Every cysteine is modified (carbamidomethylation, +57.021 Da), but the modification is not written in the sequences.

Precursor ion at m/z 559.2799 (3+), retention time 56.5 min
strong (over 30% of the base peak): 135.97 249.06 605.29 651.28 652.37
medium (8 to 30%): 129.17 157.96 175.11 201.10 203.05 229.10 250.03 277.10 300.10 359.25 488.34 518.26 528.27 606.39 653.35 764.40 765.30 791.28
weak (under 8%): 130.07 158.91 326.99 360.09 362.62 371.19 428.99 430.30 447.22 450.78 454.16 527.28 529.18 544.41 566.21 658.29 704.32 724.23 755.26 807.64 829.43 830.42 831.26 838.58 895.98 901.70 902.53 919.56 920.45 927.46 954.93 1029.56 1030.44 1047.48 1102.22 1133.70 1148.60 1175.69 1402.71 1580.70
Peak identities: y1 +R at 175.11 | y4 +ANS at 447.22 | y5 +A at 518.26 | y6 +S at 605.29 | y7 +V at 704.32 | y8 +S at 791.28 | y9 +Q at 919.56 | y10 +Q at 1047.48 | b13(2+) at 651.28 | y3-NH3 at 359.25 | y4-NH3 at 430.30 | b10-H2O(2+) at 527.28 | a2 at 203.05 | a3 at 300.10 | y3-NH3 13C at 360.09 | y6 13C at 606.39 | y9 13C at 920.45
Putative IDs: {"MVPMAVQQSVSAANSR": "secure"}
PTMs: none
Molecular formula: C68H118N22O23S2
Monoisotopic mass: 1674.8182 Da
Bond coverage: 9 of 15
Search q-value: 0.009
Protein: Programmed cell death 6-interacting protein (pdcd6ip, A0A8M2B6D5)
Location: 360-375
Organism: Danio rerio
Observed mass: 1674.818 Da
Order not shown by the fragments: M1-V6, N14-S15

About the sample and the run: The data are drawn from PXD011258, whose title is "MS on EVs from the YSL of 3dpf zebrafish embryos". Organism: Danio rerio. Digestion: trypsin. Acquired on LTQ Orbitrap with HCD. Fragments were measured at unit resolution, so match them within 0.5 m/z.